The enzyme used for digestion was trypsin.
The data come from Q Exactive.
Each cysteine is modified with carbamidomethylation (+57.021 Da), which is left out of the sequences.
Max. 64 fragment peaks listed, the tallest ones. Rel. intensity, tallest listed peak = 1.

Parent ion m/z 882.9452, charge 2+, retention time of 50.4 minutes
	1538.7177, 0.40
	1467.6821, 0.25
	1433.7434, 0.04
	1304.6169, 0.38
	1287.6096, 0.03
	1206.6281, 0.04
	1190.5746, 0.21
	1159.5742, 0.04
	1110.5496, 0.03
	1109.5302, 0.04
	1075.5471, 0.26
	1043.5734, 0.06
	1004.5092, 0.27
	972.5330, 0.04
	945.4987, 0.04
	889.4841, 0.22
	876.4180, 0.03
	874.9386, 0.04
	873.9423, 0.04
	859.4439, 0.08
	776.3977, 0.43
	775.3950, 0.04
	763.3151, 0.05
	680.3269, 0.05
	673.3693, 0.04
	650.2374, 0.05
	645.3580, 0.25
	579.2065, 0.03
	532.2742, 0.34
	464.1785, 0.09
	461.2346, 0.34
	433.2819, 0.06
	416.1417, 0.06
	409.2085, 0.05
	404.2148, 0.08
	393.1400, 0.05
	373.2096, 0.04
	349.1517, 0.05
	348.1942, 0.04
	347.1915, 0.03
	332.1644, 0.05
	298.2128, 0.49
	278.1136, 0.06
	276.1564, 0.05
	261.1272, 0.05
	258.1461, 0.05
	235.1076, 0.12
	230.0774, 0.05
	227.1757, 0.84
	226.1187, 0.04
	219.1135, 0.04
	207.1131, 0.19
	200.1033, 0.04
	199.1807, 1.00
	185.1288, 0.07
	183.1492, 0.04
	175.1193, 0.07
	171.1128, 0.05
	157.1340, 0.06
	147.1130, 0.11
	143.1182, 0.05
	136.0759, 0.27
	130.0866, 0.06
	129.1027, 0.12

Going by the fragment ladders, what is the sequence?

Since the precursor at m/z 882.9452 has charge 2+, its neutral mass is 1763.876 Da.

y series, read from the C-terminus, starting from water plus a proton (19.018):
y1 147.1130: +128.0952 = K
y2 276.1564: +129.0434 = E
y3 347.1915: +71.0351 = A
y4 404.2148: +57.0233 = G
y5 461.2346: +57.0198 = G
y6 532.2742: +71.0396 = A
y7 645.3580: +113.0838 = L/I
y8 776.3977: +131.0397 = M
y9 889.4841: +113.0864 = L/I
y10 1004.5092: +115.0251 = D
y11 1075.5471: +71.0379 = A
y12 1190.5746: +115.0275 = D
y14 1467.6821: +277.1075 = perhaps N + Y (order unknown)
y15 1538.7177: +71.0356 = A
Beyond the last y ion, up to the whole peptide (MH+): 226.17 = perhaps L/I + L/I

The b-ion series, read from the N-terminus, with a start of 1.007 (one proton):
b2 227.1757: +226.1684 = perhaps L/I + L/I
b3 298.2128: +71.0371 = A
b? 876.4180: +578.2052 = a stretch that the mass alone does not identify

That gives [226.1684 Da]A[277.1075 Da]DADLMLAGGAEK; these steps do not settle the rest. L = Leu or Ile.

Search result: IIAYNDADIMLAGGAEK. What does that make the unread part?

- II: calculated 226.168, observed 226.1684
- YN: calculated 277.106, observed 277.1075
The whole peptide comes to 1763.876 Da, against 1763.876 measured.

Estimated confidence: 0.99
Assigned peaks:
129.10 y1-H2O
130.09 y1-NH3
136.08 imm(Y)
147.11 y1
157.13 int(IA-CO)
185.13 int(IA)
199.18 a2
207.11 int(AY-CO)
227.18 b2
230.08 int(ND)
235.11 int(AY)
258.15 y2-H2O
276.16 y2
278.11 int(YN)
298.21 b3
347.19 y3
348.19 int(IAY)
349.15 int(AYN)
393.14 int(YND)
404.21 y4
416.14 int(NDAD)
461.23 y5
464.18 int(AYND)
532.27 y6
645.36 y7
776.40 y8
873.94 precursor-H2O++
876.42 b8
889.48 y9
1004.51 y10
1075.55 y11
1190.57 y12
1467.68 y14
1538.72 y15